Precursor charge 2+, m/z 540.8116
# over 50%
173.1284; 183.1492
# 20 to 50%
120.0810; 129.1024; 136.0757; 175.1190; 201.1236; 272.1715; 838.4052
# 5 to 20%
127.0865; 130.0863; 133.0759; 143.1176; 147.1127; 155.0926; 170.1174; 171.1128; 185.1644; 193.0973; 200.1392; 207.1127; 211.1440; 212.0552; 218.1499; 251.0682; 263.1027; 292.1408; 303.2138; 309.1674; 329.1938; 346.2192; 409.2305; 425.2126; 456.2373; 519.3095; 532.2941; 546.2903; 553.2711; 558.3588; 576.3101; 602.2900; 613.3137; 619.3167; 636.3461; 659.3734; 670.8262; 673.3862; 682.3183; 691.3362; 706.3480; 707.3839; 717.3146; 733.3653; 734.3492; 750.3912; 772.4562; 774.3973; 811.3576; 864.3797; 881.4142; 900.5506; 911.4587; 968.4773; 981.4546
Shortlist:
1) HK(carb)VDLNLAK | 45%
2) (carb)-HKVDLNLAK | 40%
Protein: 3-methyl-2-oxobutanoate dehydrogenase (2-methylpropanoyl-transferring) (GCM10007049_32860, A0A918QAA8); Position in protein: 10-18; Precursor neutral mass: 1079.609 Da
Fragment matches, assuming the first: y1 = 147.1127 | y2 = 218.1499 | y5 = 558.3588 | y6 = 673.3862 | y7 = 772.4562 | b2 = 309.1674 | b5 = 636.3461 | b6 = 750.3912 | y1-H2O = 129.1024 | y1-NH3 = 130.0863 | y2-H2O = 200.1392 | y2-NH3 = 201.1236 | b2-NH3 = 292.1408 | b5-NH3 = 619.3167 | b6-NH3 = 733.3653 | prec-NH3²⁺ = 532.2941

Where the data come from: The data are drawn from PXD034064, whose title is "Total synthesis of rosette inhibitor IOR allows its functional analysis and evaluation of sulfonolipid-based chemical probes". Photoaffinity probe (7.5 µM) labelling with UV crosslinking, then click chemistry to biotin-TAMRA. Streptavidin enrichment with on-bead trypsin/Lys-C digestion, or in-gel digestion. Nano-LC on a 50 cm C18 column, DDA on Q Exactive Plus/HF. Peptides were produced with trypsin as the protease.